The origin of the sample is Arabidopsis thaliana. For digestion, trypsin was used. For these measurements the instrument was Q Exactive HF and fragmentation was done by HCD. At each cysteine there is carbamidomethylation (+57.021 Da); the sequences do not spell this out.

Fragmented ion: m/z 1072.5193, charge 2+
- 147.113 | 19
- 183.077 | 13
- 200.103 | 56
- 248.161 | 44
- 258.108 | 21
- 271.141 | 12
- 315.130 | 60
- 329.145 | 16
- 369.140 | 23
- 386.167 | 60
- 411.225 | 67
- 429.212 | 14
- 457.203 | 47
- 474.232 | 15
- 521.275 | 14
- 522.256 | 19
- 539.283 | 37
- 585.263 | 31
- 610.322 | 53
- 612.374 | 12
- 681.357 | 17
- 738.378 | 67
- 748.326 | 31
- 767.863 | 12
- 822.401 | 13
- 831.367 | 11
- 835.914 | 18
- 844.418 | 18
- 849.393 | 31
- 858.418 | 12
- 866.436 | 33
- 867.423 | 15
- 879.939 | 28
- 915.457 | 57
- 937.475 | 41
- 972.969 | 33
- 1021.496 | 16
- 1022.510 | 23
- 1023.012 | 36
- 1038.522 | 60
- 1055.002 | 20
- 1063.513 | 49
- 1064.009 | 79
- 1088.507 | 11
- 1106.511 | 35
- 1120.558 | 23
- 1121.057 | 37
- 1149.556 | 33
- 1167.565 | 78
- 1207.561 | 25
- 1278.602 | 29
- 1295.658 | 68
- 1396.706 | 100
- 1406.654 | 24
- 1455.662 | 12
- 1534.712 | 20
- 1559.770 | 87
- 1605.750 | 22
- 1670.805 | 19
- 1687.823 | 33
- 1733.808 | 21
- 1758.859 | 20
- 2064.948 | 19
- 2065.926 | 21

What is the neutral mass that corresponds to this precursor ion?
2143.024 Da, i.e. (m/z − 1.00728) × 2.

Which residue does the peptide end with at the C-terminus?
Lysine, written K.

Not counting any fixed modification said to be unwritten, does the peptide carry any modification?
No, there is none to report.

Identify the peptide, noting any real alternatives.
AQDAAQYTKETAQGAAQYTK [very high, 99%]

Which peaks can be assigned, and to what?
1396.706	y13
1559.770	y14
1064.009	p-NH3++
1167.565	y11
1295.658	y12
738.378	y7
411.225	y3
386.167	b4
315.130	b3
1038.522	y10
915.457	y17++
200.103	b2
610.322	y5
1063.513	p-H2O++
457.203	b5
248.161	y2
937.475	y9
539.283	y4
1106.511	b10
1149.556	y11-H2O
1687.823	y15
866.436	y8
972.969	y18++
585.263	b6
748.326	b7
1278.602	b12
879.939	y16++
1207.561	b11
1406.654	b13
369.140	b4-NH3
1605.750	b16
1733.808	b17
258.108	internal-DAA
1534.712	b15
1758.859	y16
522.256	y4-NH3
1670.805	y15-NH3
147.113	y1
844.418	y15++
681.357	y6
1021.496	y10-NH3
429.212	a5
521.275	y4-H2O
183.077	b2-NH3
271.141	internal-AAQ
767.863	b15++
1088.507	b10-H2O
831.367	b8-H2O